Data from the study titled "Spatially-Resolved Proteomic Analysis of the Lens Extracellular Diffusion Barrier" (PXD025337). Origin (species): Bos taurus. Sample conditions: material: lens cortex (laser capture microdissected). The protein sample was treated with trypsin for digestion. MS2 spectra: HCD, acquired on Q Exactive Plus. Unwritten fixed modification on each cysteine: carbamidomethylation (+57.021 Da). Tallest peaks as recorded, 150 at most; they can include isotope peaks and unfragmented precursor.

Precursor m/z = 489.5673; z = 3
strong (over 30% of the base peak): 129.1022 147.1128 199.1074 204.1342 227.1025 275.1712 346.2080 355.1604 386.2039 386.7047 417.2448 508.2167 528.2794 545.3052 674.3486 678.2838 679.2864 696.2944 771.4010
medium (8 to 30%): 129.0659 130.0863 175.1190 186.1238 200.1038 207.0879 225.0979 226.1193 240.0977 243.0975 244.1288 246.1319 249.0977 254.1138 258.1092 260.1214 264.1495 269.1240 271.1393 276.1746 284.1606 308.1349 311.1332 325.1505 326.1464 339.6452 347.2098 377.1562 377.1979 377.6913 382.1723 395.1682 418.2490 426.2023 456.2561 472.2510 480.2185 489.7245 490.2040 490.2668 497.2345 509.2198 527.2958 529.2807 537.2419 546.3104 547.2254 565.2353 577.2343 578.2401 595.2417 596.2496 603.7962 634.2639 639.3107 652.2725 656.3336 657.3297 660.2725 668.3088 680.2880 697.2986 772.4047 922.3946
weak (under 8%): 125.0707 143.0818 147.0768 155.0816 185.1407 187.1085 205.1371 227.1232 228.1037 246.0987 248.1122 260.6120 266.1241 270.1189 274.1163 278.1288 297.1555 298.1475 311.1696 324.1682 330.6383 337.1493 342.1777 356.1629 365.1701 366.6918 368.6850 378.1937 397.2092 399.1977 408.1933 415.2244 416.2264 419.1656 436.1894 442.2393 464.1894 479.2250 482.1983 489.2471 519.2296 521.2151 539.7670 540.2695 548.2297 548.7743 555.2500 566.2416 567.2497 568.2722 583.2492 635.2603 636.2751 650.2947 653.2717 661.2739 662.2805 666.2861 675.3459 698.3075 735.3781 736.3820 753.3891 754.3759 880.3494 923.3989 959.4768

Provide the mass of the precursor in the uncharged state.
Multiplying (m/z − 1.00728) by 3 gives a neutral mass of 1465.680 Da.

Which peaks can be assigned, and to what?
147.1128 y1 +K | 204.1342 y2 +G | 275.1712 y3 +A | 346.2080 y4 +A | 417.2448 y5 +A | 545.3052 y6 +Q | 674.3486 y7 +E | 771.4010 y8 +P | 386.2039 y8 2+ | 959.4768 y10 +ST | 548.7743 y11 2+ +H | 243.0975 b2 +(+42.01)-AE | 508.2167 b4 +QH | 595.2417 b5 +S | 696.2944 b6 +T | 922.3946 b8 +PE | 129.1022 y1-H2O | 130.0863 y1-NH3 | 186.1238 y2-H2O | 187.1085 y2-NH3 | 528.2794 y6-NH3 | 656.3336 y7-H2O | 753.3891 y8-H2O | 754.3759 y8-NH3 | 377.1979 y8-H2O 2+ | 377.6913 y8-NH3 2+ | 539.7670 y11-H2O 2+ | 603.7962 y12-H2O 2+ | 246.0987 b4-NH3 2+ | 577.2343 b5-H2O | 678.2838 b6-H2O | 339.6452 b6-H2O 2+ | 652.2725 b13-NH3 2+ | 480.2185 a4 | 567.2497 a5 | 129.0659 AG internal | 143.0818 AA internal | 199.1074 TP internal | 200.1038 QA internal | 207.0879 HS-H2O internal | 225.0979 HS internal | 227.1025 PE internal | 240.0977 EQ-H2O internal | 258.1092 EQ internal | 266.1241 QH internal | 271.1393 QAA internal | 308.1349 HST-H2O internal | 326.1464 HST internal | 337.1493 PEQ-H2O internal | 342.1777 QAAA internal | 355.1604 PEQ internal | 377.1562 EQH-H2O internal | 395.1682 EQH internal | 482.1983 EQHS internal | 497.2345 PEQAA internal | 568.2722 PEQAAA internal | 205.1371 y2 M+1 | 228.1037 PE internal M+1 | 276.1746 y3 M+1 | 347.2098 y4 M+1 | 356.1629 PEQ internal M+1 | 378.1937 y8-NH3 2+ M+1 | 386.7047 y8 2+ M+1 | 418.2490 y5 M+1 | 509.2198 b4 M+1 | 529.2807 y6-NH3 M+1 | 540.2695 y11-H2O 2+ M+1 | 546.3104 y6 M+1 | 578.2401 b5-H2O M+1 | 596.2496 b5 M+1 | 675.3459 y7 M+1 | 679.2864 b6-H2O M+1 | 680.2880 b6-H2O M+2 | 697.2986 b6 M+1 | 698.3075 b6 M+2 | 772.4047 y8 M+1 | 923.3989 b8 M+1

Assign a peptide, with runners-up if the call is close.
{"(+42.01)-AEQHSTPEQAAAGK": 0.99}

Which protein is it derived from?
Beta-crystallin B3 (CRYBB3, P19141), residues 2 to 15.

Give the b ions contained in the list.
b2, b4, b5, b6 and b8.

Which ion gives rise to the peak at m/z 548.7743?
m/z 548.7743 is y11 2+: the last 11 residues (HSTPEQAAAGK), charge 2+.

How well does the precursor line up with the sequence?
By calculation the m/z is 489.5672, which means an error of +0.2 ppm.